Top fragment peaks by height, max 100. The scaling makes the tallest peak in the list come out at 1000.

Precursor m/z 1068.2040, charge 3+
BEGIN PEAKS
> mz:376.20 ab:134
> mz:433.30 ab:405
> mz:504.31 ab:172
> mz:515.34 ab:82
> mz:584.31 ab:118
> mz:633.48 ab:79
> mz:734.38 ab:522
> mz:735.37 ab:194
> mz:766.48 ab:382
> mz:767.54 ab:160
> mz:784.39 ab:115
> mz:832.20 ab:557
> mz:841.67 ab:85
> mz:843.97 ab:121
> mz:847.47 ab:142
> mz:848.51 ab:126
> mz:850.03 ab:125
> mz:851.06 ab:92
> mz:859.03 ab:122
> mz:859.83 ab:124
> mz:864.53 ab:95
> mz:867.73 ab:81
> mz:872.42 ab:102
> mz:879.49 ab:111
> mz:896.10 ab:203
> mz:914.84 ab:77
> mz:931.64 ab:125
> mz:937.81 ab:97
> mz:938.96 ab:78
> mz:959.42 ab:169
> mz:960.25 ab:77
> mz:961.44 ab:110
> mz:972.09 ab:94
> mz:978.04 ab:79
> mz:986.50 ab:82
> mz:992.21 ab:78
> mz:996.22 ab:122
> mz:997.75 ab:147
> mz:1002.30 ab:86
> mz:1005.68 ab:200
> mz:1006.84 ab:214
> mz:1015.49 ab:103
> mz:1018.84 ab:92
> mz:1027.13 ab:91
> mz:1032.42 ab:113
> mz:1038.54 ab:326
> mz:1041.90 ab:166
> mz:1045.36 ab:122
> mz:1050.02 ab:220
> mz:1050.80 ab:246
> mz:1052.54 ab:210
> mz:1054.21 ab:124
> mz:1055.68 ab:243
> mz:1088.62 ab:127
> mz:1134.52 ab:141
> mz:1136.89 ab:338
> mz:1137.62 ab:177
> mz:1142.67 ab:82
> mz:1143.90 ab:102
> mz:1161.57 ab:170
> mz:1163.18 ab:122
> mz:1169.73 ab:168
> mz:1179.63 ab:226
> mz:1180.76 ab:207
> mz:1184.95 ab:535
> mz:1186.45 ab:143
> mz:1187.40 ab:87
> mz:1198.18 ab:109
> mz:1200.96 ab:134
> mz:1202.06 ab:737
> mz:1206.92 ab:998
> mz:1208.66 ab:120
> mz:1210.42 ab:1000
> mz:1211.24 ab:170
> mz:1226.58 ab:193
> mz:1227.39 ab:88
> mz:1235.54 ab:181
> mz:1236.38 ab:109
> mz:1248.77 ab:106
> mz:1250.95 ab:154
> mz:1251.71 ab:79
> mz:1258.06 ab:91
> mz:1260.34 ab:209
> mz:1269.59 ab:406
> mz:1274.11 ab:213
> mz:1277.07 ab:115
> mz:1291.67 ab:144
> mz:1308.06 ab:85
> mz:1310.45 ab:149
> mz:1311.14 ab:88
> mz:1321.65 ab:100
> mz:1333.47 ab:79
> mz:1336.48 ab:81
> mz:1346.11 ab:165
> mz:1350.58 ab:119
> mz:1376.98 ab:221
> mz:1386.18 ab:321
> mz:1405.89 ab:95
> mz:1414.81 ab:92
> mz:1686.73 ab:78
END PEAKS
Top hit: ALQSLATVFSSSGYQGETDLNDAITEAGK(tmt) [almost certain]
Mods: a TMT 6/10/11-plex tag on K29
Chemical formula: C135[13C]4H221N34[15N]O51
Monoisotopic mass: 3201.5880 Da
Intensity explained: 31%
Cleavages seen: 14 of 28
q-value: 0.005
Precursor neutral mass: 3201.590 Da
Residues the ladder does not order: A1-L5, T7-V8, S10-Y14, G16-T18, L20-A23
Assigned peaks: 376.20 [y1+], 433.30 [y2+], 504.31 [y3+], 633.48 [y4+], 734.38 [y5+], 847.47 [y6+], 832.20 [y14++], 896.10 [y15++], 1136.89 [y20++], 1210.42 [y21++], 1310.45 [y23++], 1346.11 [y24++], 584.31 [b6+], 784.39 [b8+], 931.64 [b9+], 914.84 [b18++], 972.09 [b19++], 1015.49 [y8-H2O+], 766.48 [b8-H2O+], 1088.62 [b11-NH3+], 1169.73 [b23-H2O++], 735.37 [y5+ iso1], 767.54 [b8-H2O+ iso1]

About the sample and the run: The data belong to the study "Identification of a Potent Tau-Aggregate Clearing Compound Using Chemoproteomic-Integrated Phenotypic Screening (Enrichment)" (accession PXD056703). Organism(s): Homo sapiens. Experimental condition: strain: SH-SY5Y; material: cell lysate; extract: streptavidin enrichment of probe-labelled proteins. Digestion: trypsin. MS/MS on Orbitrap Fusion Lumos, fragmentation by CID. Expect fragment mass errors of up to 0.5 m/z.